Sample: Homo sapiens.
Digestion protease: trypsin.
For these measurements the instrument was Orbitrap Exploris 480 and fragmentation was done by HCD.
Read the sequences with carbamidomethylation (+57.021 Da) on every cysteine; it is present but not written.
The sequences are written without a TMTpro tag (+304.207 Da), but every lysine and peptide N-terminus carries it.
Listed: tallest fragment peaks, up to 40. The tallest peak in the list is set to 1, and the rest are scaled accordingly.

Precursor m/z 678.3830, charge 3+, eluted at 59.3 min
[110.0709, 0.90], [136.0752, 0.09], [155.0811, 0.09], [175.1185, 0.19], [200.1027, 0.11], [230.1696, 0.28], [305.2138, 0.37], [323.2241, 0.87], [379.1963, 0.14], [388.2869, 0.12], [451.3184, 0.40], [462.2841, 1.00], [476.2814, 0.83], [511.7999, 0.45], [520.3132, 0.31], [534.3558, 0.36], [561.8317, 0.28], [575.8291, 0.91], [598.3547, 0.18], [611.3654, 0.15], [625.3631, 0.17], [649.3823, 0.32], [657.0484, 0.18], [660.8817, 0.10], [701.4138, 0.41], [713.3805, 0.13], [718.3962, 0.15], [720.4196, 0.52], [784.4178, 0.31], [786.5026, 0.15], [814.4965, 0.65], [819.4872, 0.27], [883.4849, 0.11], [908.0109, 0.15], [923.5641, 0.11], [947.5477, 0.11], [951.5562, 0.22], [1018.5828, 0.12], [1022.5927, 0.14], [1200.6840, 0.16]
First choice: Q(-nh3)IATLHAQVADM(ox)K
Confidence in the match: 0.70
Close rivals: another sequence or form - 0.30
Measured neutral mass: 2032.127 Da
Labelled peaks: 575.8291 [b8++] | 110.0709 [immonium H] | 476.2814 [b6++] | 814.4965 [b5+] | 720.4196 [y4-CH4SO+] | 511.7999 [b7++] | 701.4138 [b4+] | 451.3184 [y1+] | 305.2138 [tag ion] | 534.3558 [y2-CH4SO+] | 649.3823 [y3-CH4SO+] | 784.4178 [y4+] | 819.4872 [y5-CH4SO+] | 951.5562 [b6+] | 598.3547 [y2+] | 657.0484 [precursor-CH4SO+++] | 625.3631 [b9++] | 718.3962 [b11++] | 786.5026 [a5+] | 1022.5927 [b7+] | 713.3805 [y3+] | 1018.5828 [y7-CH4SO+] | 200.1027 [internal AQ] | 923.5641 [a6+] | 883.4849 [y5+] | 947.5477 [y6-CH4SO+] | 660.8817 [b10++]